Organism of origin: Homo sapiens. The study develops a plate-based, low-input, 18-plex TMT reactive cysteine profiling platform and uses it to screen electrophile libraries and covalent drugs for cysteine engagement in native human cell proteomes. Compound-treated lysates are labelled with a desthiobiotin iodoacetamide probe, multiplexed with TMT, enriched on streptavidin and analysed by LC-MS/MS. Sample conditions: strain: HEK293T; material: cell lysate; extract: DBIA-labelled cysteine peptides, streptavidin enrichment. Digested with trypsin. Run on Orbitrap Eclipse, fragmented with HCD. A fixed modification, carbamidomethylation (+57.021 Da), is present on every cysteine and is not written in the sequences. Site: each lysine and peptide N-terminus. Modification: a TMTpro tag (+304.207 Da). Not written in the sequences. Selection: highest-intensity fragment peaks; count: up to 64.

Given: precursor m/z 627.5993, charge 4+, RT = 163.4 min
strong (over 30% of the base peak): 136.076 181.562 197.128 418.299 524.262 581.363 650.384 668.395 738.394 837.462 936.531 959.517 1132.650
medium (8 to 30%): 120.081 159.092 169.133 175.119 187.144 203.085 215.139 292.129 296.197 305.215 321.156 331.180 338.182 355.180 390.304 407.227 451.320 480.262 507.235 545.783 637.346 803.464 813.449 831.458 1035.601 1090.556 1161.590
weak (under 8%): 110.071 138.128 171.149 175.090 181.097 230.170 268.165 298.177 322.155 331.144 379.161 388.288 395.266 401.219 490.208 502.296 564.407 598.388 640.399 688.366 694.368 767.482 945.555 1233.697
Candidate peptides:
  IYSYQMALTPVVVTLWYR [99%]
Mods: only the fixed ones; Error: +2.5 ppm; Share of listed intensity explained: 77%; Backbone bonds with an ion: 17 of 17; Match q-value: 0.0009; Stretches of unproven order: none
Ions assigned:
136.076 immonium Y
159.092 immonium W
169.133 PV-CO internal
175.090 MA-CO internal
175.119 y1
187.144 LT-CO internal
197.128 PV internal
203.085 MA internal
215.139 LT internal
292.129 YQ internal
296.197 PVV internal
298.177 TPV internal
305.215 intact tag
321.156 y2-NH3
331.144 QMA internal
338.182 y2
379.161 SYQ internal
390.304 a1
395.266 PVVV internal
401.219 TLW internal
418.299 b1
507.235 y3-NH3
524.262 y3
581.363 b2
637.346 y4
640.399 a3
650.384 b3-H2O
668.395 b3
738.394 y5
803.464 a4
813.449 b4-H2O
831.458 b4
837.462 y6
936.531 y7
959.517 b5
1035.601 y8
1090.556 b6
1132.650 y9
1161.590 b7
1233.697 y10